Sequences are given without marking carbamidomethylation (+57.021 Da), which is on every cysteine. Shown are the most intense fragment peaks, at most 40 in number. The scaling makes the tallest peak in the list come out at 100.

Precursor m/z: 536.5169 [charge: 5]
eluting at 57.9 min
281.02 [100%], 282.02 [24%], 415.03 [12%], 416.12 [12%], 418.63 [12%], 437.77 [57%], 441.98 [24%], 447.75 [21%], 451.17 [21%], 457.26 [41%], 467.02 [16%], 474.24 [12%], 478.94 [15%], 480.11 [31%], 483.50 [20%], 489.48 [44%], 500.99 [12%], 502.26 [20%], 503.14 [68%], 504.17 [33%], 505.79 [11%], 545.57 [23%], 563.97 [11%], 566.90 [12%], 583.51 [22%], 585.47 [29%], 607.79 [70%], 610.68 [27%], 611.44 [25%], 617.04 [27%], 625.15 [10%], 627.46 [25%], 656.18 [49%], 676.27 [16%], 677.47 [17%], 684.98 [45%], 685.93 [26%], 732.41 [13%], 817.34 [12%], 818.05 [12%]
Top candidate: DAKKAEKLRQSLPPALTVTEVGKKA
Est. probability: 0.90
Other candidates: nothing close
Chemical formula: C118H208N34O36
Monoisotopic mass: 2677.5490 Da
Share of listed intensity explained: 36%
Backbone bonds with an ion: 6 of 24
Protein match: Large ribosomal subunit protein eL38B (rpl3802, Q09900)
Location: 50-74
Taxon: Schizosaccharomyces pombe
Order not shown by the fragments: D1-L12, P14-A15, T17-V18, T19-E20, V21-A25
What each peak is: 437.77 = y13^3+; 457.26 = b12^3+; 467.02 = y9^2+; 489.48 = b13^3+; 502.26 = y5; 545.57 = b15^3+; 607.79 = y12^2+; 656.18 = y13^2+; 684.98 = b12^2+; 732.41 = y7; 817.34 = b15^2+

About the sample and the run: Derived from Schizosaccharomyces pombe OY26. Recorded for this sample: strain: oy26; material: whole cell lysate; extract: in-gel digest with AspN. The proteins underwent Asp-N digestion. Run on LTQ Orbitrap Elite, fragmented with CID. MS2 resolution: low (0.5 m/z tolerance).